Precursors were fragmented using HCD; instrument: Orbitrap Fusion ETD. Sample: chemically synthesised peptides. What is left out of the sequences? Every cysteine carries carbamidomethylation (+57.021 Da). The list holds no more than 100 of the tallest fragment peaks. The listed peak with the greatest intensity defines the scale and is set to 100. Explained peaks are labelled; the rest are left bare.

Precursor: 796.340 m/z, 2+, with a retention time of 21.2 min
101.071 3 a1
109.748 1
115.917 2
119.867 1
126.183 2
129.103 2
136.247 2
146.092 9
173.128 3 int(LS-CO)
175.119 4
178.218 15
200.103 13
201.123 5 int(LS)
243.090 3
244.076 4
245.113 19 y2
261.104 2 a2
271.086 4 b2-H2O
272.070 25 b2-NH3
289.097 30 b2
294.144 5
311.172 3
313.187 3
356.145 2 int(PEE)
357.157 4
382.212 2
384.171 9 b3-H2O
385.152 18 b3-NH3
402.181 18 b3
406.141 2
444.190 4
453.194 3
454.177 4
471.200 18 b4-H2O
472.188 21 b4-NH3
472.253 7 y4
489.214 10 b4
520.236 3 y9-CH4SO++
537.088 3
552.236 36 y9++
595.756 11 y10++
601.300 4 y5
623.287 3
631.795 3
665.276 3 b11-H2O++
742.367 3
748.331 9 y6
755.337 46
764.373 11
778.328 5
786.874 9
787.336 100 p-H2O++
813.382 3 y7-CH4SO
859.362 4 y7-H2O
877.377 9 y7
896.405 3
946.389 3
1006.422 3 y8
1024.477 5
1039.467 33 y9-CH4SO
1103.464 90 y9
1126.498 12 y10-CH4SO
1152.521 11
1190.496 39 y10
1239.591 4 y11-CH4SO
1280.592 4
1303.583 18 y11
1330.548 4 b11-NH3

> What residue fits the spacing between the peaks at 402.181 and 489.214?
They sit 87.033 apart, and that matches serine (S) (residue mass 87.032).

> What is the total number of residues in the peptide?
A total of 13 residues.

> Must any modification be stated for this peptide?
Yes, record oxidation on M8.

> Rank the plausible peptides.
QCLSPEEM[Oxidation]ERAPE - 99%

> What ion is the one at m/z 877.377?
Assignment for m/z 877.377: y7, i.e. the last 7 residues (EMERAPE), charge 1+.

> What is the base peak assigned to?
The ion p-H2O++ accounts for m/z 787.336: the whole peptide after loss of water.